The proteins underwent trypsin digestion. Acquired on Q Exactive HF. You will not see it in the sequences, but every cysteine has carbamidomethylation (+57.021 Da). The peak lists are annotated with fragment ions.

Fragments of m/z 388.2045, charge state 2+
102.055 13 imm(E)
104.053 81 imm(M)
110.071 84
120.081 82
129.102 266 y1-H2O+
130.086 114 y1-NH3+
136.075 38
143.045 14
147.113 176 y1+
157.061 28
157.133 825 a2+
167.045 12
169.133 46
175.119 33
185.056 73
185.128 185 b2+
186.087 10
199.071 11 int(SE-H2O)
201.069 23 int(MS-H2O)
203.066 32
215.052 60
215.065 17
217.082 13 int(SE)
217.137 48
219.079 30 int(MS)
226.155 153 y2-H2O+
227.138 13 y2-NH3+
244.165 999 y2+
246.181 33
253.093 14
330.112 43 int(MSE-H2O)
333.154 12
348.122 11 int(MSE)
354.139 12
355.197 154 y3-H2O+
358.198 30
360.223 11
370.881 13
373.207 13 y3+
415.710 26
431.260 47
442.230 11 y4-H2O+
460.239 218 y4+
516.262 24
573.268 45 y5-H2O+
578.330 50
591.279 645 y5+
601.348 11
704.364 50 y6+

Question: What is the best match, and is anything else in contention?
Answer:
1. ALMSEPK (prob. 0.99)

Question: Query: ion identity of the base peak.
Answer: m/z 244.165 is assigned as y2+, that is, the last 2 residues (PK), charge 1+.